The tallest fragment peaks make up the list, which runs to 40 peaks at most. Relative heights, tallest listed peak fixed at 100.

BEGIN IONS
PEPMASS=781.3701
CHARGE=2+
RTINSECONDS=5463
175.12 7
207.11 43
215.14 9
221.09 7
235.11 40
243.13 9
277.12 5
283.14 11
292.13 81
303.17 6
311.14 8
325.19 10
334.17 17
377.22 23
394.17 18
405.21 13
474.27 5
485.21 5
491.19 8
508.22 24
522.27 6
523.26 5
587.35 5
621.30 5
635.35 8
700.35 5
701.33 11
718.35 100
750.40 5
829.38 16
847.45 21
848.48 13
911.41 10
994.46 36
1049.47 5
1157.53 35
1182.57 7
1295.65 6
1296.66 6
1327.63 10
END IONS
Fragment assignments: y3 +C[+57.0215]SK at 394.17 | y4 +N at 508.22 | y5 +L at 621.30 | y6 +P at 718.35 | y8 +FE at 994.46 | y9 +Y at 1157.53 | y11 +GL at 1327.63 | b2 +AY at 235.11 | b3 +G at 292.13 | b4 +L at 405.21 | y4-17 at 491.19 | y6-18 at 700.35 | y6-17 at 701.33 | y7-18 at 829.38 | a2 at 207.11 | a4 at 377.22 | internal-YG at 221.09 | internal-FE at 277.12 | internal-YF-28 at 283.14 | internal-YF at 311.14 | internal-PLN at 325.19 | internal-YGL at 334.17 | internal-PLNC[+57.0215] at 485.21
Top candidate: AYGLYFEPLNC[+57.0215]SK (99%)
Mods: carbamidomethylation on C11 | Calculated monoisotopic mass: 1560.7283 Da | Precursor mass error: -1.7 ppm | Bond coverage: 8 of 12 | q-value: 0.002 | Stretches of unproven order: A1-Y2, F6-E7, C11-K13

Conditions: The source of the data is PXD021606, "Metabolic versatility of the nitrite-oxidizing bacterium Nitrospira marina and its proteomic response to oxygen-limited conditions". The sample was taken from Nitrospira marina Nb-295. Sample details: strain: Nb-295; material: cells. Digest: trypsin. The instrument used was Q Exactive.